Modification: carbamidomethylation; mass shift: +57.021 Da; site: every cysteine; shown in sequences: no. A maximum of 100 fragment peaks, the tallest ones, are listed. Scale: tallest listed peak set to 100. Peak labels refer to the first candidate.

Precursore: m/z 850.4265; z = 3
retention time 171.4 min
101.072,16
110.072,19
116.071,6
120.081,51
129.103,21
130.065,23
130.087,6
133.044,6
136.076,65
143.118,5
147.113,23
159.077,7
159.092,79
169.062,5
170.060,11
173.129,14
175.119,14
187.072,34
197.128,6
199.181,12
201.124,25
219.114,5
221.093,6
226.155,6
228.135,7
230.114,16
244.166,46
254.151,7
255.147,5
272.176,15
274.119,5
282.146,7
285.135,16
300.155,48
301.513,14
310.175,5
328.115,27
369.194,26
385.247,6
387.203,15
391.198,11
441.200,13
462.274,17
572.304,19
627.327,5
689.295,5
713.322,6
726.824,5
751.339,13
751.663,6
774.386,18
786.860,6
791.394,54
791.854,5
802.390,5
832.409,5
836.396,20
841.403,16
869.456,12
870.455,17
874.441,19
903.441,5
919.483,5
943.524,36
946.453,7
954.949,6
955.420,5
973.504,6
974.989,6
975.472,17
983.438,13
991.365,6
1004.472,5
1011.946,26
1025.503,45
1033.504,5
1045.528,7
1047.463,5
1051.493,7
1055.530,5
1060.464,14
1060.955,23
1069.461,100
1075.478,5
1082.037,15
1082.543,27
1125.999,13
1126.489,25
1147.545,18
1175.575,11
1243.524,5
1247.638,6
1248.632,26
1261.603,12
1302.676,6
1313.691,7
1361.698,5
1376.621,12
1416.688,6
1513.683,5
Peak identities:
147.113 → y1 +K
310.175 → y2 +Y
791.394 → y7
919.483 → y8 +K
1248.632 → y11 +SNQ
1361.698 → y12 +I
974.989 → y17 2+
1025.503 → y18 2+ +T
1082.037 → y19 2+ +L
201.124 → b2 +LS
387.203 → b3 +W
946.453 → b8
1075.478 → b9 +E
129.103 → y1-H2O
130.087 → y1-NH3
572.304 → y10-H2O 2+
369.194 → b3-H2O
173.129 → a2
282.146 → PPS internal
101.072 → Q immonium
136.076 → Y immonium
159.092 → W immonium
1082.543 → y19 2+ 13C
Match: LSWLTDTEELISNQKPPSAEYK, 99%
Elemental formula: C114H177N27O39
Matched intensity: 33%
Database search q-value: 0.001
From protein: Microtubule actin crosslinking factor 1 (MACF1, A0A8V0Z4R2)
Location: 5240-5261
Precursor neutral mass: 2548.258 Da

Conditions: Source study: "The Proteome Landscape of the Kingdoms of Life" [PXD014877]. Sample conditions: organism: Gallus gallus; fraction: high-pH fraction 7. The proteins were cleaved with trypsin. Instrument used: Q Exactive. Fragmentation used: HCD.